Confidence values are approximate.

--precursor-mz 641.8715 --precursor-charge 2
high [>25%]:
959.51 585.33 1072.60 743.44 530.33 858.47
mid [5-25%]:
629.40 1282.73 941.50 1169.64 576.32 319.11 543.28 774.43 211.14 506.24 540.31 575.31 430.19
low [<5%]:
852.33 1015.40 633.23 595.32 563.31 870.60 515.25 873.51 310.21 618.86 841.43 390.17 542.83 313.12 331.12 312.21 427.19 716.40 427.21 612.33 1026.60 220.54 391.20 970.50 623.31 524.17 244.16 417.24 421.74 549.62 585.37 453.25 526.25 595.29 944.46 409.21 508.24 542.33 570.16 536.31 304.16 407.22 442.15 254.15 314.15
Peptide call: IPLTDNVLIER - firm, 99%
Mods: none | Precursor error: -0.6 ppm | Cleavages seen: 9 of 10 | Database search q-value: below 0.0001 | Protein: Large ribosomal subunit protein uL30 (LOC113117738, A0A6P6RAI3) | Position in protein: 165-175 | Measured neutral mass: 1281.728 Da | Residues whose order the peaks leave open: E10-R11
Interpreted peaks:
304.16,y2
417.24,y3
530.33,y4
629.40,y5
743.44,y6
858.47,y7
959.51,y8
1072.60,y9
1169.64,y10
585.33,y10²⁺
211.14,b2
540.31,b5
941.50,y8-H2O
576.32,y10-H2O²⁺
1282.73,prec
430.19,TDNV internal

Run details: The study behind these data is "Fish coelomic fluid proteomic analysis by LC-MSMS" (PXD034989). Enzyme used for proteolysis: trypsin. MS/MS acquired on timsTOF Pro.